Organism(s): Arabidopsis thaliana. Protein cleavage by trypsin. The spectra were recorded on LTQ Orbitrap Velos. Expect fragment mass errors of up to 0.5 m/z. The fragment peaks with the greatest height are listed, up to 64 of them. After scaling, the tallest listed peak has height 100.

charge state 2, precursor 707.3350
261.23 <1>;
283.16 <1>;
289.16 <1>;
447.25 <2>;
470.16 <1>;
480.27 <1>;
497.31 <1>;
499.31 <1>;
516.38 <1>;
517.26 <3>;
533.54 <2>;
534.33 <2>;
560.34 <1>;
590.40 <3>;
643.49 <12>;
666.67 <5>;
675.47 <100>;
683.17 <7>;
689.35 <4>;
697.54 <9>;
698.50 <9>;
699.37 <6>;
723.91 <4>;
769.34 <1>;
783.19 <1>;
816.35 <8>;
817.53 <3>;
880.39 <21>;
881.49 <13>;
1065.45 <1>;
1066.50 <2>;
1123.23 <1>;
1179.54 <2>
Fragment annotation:
- b5-NH3, 517.26
- y11++, 590.40
- y8, 880.39
- y8 iso1, 881.49
Best match: SM[+15.9949]NGKPM[+15.9949]GGSFLR
Estimated confidence: fairly high, 90%
Formula: C58H96N18O19S2
Calculated monoisotopic mass: 1412.6541 Da
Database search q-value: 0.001
Neutral mass: 1412.655 Da
Residues the ladder does not order: S1-M2, N3-K5, P6-R13